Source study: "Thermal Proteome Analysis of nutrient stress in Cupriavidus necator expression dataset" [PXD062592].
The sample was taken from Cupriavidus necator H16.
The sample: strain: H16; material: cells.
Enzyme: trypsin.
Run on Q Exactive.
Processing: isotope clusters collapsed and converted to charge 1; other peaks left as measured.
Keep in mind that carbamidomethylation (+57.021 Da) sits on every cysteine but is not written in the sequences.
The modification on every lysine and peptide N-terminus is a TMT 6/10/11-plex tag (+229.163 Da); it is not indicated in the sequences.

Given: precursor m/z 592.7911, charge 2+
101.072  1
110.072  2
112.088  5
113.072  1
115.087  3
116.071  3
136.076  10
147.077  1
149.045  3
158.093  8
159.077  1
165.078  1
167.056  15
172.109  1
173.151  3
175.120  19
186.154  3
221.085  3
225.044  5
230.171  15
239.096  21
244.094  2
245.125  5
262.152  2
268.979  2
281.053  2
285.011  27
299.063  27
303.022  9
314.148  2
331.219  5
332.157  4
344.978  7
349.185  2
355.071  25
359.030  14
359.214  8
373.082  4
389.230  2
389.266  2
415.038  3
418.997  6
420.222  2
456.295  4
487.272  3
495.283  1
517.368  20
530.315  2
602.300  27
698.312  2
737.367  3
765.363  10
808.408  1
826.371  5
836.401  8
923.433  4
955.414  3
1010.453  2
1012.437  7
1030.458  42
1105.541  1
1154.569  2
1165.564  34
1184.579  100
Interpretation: EQDYASSR
Confidence: 99%
Molecular formula: C46[13C]4H78N13[15N]O19
Bonds covered: 7 of 7
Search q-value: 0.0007
Protein: ATP-dependent Clp protease ATP-binding subunit (clpC2, Q0K1F3)
Protein's organism: Cupriavidus necator
What each peak is:
101.072  1 (imm Q)
110.072  2 (none)
112.088  5 (imm R-NH3)
113.072  1 (none)
115.087  3 (none)
116.071  3 (none)
136.076  10 (imm Y)
147.077  1 (none)
149.045  3 (none)
158.093  8 (y1-NH3)
159.077  1 (none)
165.078  1 (none)
167.056  15 (none)
172.109  1 (none)
173.151  3 (none)
175.120  19 (y1)
186.154  3 (none)
221.085  3 (none)
225.044  5 (none)
230.171  15 (tag ion)
239.096  21 (none)
244.094  2 (none)
245.125  5 (y2-NH3)
262.152  2 (y2)
268.979  2 (none)
281.053  2 (none)
285.011  27 (none)
299.063  27 (none)
303.022  9 (none)
314.148  2 (none)
331.219  5 (a1)
332.157  4 (y3-NH3)
344.978  7 (none)
349.185  2 (y3)
355.071  25 (none)
359.030  14 (none)
359.214  8 (b1)
373.082  4 (none)
389.230  2 (none)
389.266  2 (none)
415.038  3 (none)
418.997  6 (none)
420.222  2 (y4)
456.295  4 (none)
487.272  3 (b2)
495.283  1 (none)
517.368  20 (none)
530.315  2 (none)
602.300  27 (b3)
698.312  2 (y6)
737.367  3 (a4)
765.363  10 (b4)
808.408  1 (a5)
826.371  5 (y7)
836.401  8 (b5)
923.433  4 (b6)
955.414  3 (none)
1010.453  2 (none)
1012.437  7 (none)
1030.458  42 (none)
1105.541  1 (none)
1154.569  2 (none)
1165.564  34 (none)
1184.579  100 (p)